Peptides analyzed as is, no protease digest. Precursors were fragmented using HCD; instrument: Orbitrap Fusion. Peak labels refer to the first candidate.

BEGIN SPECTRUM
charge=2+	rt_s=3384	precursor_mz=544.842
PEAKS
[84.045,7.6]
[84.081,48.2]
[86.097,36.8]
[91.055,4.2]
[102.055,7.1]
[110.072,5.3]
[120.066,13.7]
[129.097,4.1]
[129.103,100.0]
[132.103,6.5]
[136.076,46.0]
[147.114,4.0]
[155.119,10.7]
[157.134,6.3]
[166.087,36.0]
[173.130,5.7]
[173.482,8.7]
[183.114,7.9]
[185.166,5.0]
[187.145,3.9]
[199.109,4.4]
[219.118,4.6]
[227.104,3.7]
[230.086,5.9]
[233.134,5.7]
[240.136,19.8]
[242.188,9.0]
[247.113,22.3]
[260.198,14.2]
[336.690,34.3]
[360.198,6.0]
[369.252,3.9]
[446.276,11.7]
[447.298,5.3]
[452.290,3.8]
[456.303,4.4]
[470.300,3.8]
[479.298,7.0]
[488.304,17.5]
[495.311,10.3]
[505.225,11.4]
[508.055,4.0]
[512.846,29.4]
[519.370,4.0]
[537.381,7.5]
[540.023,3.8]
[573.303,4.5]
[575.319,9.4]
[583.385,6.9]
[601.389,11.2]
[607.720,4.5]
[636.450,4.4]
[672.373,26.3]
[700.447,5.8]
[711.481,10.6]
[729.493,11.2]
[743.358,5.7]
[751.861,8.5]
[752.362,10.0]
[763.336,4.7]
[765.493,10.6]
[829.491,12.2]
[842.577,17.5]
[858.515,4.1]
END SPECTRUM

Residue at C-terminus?
L/I, leucine or isoleucine.

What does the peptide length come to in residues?
9 amino acid residues.

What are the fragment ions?
132.103 (y1 +L); 260.198 (y2 +K); 729.493 (y6); 842.577 (y7 +L); 495.311 (y8²⁺ +M(+15.99)); 247.113 (b2 +VM(+15.99)); 360.198 (b3 +L); 700.447 (b6 +KLV); 829.491 (b7 +E); 479.298 (b8²⁺ +K); 242.188 (y2-H2O); 470.300 (y4-H2O); 583.385 (y5-H2O); 711.481 (y6-H2O); 183.114 (b2-CH4SO); 537.381 (b5-CH4SO); 636.450 (b6-CH4SO); 765.493 (b7-CH4SO); 219.118 (a2); 512.846 (precursor-CH4SO²⁺); 84.045 (imm. E-H2O); 84.081 (imm. K-NH3); 86.097 (imm. L/I); 102.055 (imm. E)

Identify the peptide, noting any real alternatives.
VM(+15.99)LKLVEKL
Reliability: very high